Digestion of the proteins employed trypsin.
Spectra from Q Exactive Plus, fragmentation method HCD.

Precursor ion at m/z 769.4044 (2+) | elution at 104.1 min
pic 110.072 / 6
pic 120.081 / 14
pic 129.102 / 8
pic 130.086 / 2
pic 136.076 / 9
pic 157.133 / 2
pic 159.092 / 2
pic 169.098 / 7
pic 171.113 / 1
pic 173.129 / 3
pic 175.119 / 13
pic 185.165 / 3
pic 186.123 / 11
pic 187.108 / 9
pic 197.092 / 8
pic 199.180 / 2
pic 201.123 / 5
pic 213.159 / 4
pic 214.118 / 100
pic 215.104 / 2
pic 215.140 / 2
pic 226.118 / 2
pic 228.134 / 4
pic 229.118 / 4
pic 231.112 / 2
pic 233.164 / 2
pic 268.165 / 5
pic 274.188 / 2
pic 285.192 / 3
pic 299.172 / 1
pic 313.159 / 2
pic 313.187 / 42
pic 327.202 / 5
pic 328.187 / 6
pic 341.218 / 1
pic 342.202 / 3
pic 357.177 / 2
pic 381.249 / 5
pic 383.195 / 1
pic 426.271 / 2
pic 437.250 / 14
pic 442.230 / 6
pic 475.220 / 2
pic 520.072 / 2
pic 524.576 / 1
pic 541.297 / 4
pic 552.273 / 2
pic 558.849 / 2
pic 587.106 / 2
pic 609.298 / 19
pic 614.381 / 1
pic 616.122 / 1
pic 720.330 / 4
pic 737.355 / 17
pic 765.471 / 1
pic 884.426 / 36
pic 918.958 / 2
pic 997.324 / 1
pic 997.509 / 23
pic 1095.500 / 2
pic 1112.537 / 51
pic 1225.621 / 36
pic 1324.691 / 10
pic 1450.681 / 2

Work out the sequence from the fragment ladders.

Precursor m/z 769.4044, charge 2+, neutral mass 1536.794 Da.

y ladder from the C-terminus, baseline water + proton = 19.018:
y1 175.119: +156.101 = R
y2 274.188: +99.069 = V
y3 437.250: +163.062 = Y
y4 552.273: +115.023 = D
y5 609.298: +57.025 = G
y6 737.355: +128.057 = Q
y7 884.426: +147.071 = F
y8 997.509: +113.083 = L/I
y9 1112.537: +115.028 = D
y10 1225.621: +113.084 = L/I
y11 1324.691: +99.070 = V
Last y -> MH+ (whole peptide): 213.11 = possibly G + R, or N + V (order not shown)

Reading from the N-terminal end, the b series starts at a proton (1.007):
b2 214.118: +213.111 = possibly G + R, or N + V (order not shown)
b3 313.187: +99.069 = V
b4 426.271: +113.084 = L/I
b5 541.297: +115.026 = D

Putting the steps together: [213.111]VLDLFQGDYVR. This is not a full sequence. Leu and Ile weigh the same, so both are written L.

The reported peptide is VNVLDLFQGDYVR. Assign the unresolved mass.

213.111: VN, 213.111 by calculation
Peptide mass: 1536.794 Da (calculated).

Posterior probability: 0.99
Fragment assignments: 175.119 (y1) | 274.188 (y2) | 437.250 (y3) | 552.273 (y4) | 609.298 (y5) | 737.355 (y6) | 884.426 (y7) | 997.509 (y8) | 1112.537 (y9) | 1225.621 (y10) | 1324.691 (y11) | 214.118 (b2) | 313.187 (b3) | 426.271 (b4) | 541.297 (b5) | 720.330 (y6-17) | 1095.500 (y9-17) | 197.092 (b2-17) | 186.123 (a2) | 285.192 (a3) | 185.165 (int. VL-28) | 201.123 (int. LD-28) | 213.159 (int. VL) | 229.118 (int. LD) | 327.202 (int. NVL) | 328.187 (int. VLD) | 342.202 (int. LDL) | 442.230 (int. NVLD) | 120.081 (imm F) | 136.076 (imm Y)